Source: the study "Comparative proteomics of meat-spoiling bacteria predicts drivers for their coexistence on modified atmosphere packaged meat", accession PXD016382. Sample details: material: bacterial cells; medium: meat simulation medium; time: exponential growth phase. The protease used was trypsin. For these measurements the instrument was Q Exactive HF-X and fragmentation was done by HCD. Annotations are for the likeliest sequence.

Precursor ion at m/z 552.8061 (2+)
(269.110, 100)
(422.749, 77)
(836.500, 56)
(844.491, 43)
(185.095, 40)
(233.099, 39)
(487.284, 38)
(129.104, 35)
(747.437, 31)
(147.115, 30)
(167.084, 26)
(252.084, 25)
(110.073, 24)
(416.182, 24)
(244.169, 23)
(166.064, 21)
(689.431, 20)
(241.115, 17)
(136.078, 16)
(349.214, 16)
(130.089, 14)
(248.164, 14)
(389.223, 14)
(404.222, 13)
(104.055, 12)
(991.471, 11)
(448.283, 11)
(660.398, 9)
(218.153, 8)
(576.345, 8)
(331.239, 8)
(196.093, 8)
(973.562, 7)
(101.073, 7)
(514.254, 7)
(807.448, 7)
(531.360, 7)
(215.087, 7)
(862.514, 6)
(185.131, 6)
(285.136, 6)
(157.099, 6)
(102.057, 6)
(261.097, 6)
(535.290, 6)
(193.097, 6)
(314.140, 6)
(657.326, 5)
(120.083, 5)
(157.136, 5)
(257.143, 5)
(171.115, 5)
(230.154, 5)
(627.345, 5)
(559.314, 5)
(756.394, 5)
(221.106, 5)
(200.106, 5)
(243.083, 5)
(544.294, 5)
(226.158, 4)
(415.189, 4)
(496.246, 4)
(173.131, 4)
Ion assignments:
m/z 101.073: immonium Q
m/z 104.055: immonium M
m/z 110.073: immonium H
m/z 120.083: immonium F
m/z 129.104: y1-H2O
m/z 130.089: y1-NH3
m/z 147.115: y1
m/z 230.154: y2-H2O
m/z 241.115: a2
m/z 248.164: y2
m/z 257.143: internal HF-CO
m/z 269.110: b2
m/z 285.136: internal HF
m/z 349.214: y3
m/z 389.223: internal FIQ
m/z 416.182: b3
m/z 448.283: y4
m/z 487.284: y8^2
m/z 544.294: precursor-NH3^2
m/z 559.314: y5-NH3
m/z 576.345: y5
m/z 657.326: b5
m/z 689.431: y6
m/z 756.394: b6
m/z 836.500: y7
m/z 973.562: y8
Match: MHFIQVTTK
Posterior probability: 99%
PTMs: none
Error: +16.2 ppm
Observed mass: 1103.598 Da
Order not shown by the fragments: none